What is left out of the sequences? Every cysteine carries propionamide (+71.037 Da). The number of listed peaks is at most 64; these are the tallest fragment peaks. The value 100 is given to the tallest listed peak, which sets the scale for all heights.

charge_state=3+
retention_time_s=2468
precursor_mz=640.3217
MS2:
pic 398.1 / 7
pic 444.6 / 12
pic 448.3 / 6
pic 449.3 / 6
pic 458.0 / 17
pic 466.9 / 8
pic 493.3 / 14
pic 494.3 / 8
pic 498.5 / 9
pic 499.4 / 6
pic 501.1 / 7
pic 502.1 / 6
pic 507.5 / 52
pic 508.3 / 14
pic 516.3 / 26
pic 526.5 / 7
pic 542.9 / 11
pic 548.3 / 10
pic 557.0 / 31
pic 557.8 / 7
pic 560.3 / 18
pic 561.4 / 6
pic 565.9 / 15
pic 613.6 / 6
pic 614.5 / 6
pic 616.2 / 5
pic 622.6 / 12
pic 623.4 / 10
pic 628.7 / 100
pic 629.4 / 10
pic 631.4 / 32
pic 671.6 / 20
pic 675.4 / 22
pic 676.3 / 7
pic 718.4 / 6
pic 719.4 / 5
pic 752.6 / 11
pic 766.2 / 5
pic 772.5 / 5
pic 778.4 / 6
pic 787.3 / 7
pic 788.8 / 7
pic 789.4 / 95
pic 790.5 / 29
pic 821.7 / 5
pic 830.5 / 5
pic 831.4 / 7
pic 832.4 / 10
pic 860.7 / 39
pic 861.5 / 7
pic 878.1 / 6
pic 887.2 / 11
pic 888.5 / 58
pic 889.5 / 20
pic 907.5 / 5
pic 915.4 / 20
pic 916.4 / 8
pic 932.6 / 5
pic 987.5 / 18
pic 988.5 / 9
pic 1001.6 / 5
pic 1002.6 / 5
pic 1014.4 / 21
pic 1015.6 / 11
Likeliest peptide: QATDKEMQVVNDTAAGLK
Match probability: 99%
Modified residues: none
Monoisotopic mass: 1917.9466 Da
Matched intensity: 55%
Cleavages seen: 8 of 17
Observed mass: 1917.943 Da
Order taken from the database: Q1-A2, T3-D4, K5-Q8, T13-G16, L17-K18
Peaks accounted for:
  398.1 b4-18
  444.6 y9^2
  466.9 b8^2
  507.5 b9-18^2
  516.3 b9^2 or a5
  557.0 b10-18^2
  560.3 y6
  561.4 y6 iso1
  565.9 b10^2
  675.4 y7
  676.3 y7 iso1
  752.6 y14^2
  787.3 b7-17
  789.4 y8
  790.5 y8 iso1
  830.5 b16^2
  860.7 y16^2
  887.2 b17^2 or y17-18^2
  888.5 y9
  889.5 y9 iso1
  915.4 b8-17
  916.4 b8-17 iso1
  932.6 b8
  987.5 y10
  988.5 y10 iso1

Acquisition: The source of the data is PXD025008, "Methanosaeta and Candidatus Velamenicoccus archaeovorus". Sample conditions: run type: fraction series; organism: Methanosaeta and Candidatus Velamenicoccus archaeovorus (enrichment culture); material: cells; medium: methanogenic medium with limonene as carbon source; extract: 10 000 S pellet (10kS cells); fraction: gel slice 04. The proteins had been digested by trypsin. Spectra were recorded on LTQ Orbitrap Velos using CID fragmentation. Fragments were measured at unit resolution, so match them within 0.5 m/z.